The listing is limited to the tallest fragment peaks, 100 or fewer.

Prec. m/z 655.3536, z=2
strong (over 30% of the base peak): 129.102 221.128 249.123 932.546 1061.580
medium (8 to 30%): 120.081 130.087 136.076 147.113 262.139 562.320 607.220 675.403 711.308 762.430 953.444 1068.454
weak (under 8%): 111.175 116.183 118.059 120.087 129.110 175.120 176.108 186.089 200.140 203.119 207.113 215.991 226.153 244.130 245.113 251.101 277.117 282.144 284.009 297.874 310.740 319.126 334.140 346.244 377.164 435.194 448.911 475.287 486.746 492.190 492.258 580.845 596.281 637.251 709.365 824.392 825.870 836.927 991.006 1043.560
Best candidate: TFEGLSLSEAKK (prob. 99%)
Chemical formula: C58H96N14O20; Calculated mass: 1308.6925 Da; Matched intensity: 62%; Bonds covered: 8 of 11; Protein: Radial spoke head protein 9 homolog (RSPH9, Q9H1X1); Protein positions: 172-183; Neutral mass: 1308.693 Da; Residues the ladder does not order: T1-F2, G4-L5, A10-K11
What each peak is:
120.081	imm(F)
129.102	y(1)-H2O+
130.087	y(1)-NH3+
147.113	y(1)+
200.140	int. AK
221.128	a(2)+
249.123	b(2)+
277.117	int. FE
334.140	int. FEG
346.244	y(3)+
475.287	y(4)+
562.320	y(5)+
675.403	y(6)+
762.430	y(7)+
932.546	y(9)+
1061.580	y(10)+

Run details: Organism: Homo sapiens. Digestion was done with trypsin. Fragmentation was carried out by HCD.